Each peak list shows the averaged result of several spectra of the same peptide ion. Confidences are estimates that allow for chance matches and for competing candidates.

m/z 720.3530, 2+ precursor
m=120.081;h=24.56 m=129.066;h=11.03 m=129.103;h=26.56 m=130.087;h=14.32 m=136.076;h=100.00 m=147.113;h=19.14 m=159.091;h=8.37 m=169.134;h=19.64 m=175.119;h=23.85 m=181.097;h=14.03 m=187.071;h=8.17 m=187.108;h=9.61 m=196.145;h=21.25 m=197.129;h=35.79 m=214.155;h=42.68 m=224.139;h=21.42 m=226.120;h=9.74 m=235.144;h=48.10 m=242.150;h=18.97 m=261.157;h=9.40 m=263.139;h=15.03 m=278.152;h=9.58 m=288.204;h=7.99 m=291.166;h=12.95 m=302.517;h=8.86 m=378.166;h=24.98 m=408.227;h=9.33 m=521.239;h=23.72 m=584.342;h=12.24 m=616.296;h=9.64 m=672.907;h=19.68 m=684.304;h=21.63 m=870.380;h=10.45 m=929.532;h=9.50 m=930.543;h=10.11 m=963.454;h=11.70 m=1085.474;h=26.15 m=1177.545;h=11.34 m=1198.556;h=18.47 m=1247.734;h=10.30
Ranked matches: {"QLIGGTWYGGEMK": "very high"}
PTMs: none; Molecular formula: C65H98N16O19S; Monoisotopic mass: 1438.6915 Da; Explained intensity: 48%; Cleavages seen: 7 of 12; Protein's organism: Escherichia coli; Order not shown by the fragments: Q1-L2, G4-T6, G9-E11
Peak assignments: 136.076 immonium Y | 214.155 a2 | 129.103 y1-H2O | 1085.474 y10 | 521.239 y5 | 684.304 y6 | 224.139 b2-H2O | 147.113 y1 | 242.150 b2 | 1198.556 y11 | 130.087 y1-NH3 | 870.380 y7 | 278.152 y2 | 159.091 immonium W | 187.071 internal GE

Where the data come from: Sample origin: Escherichia coli. The technique used to fragment the peptides was HCD.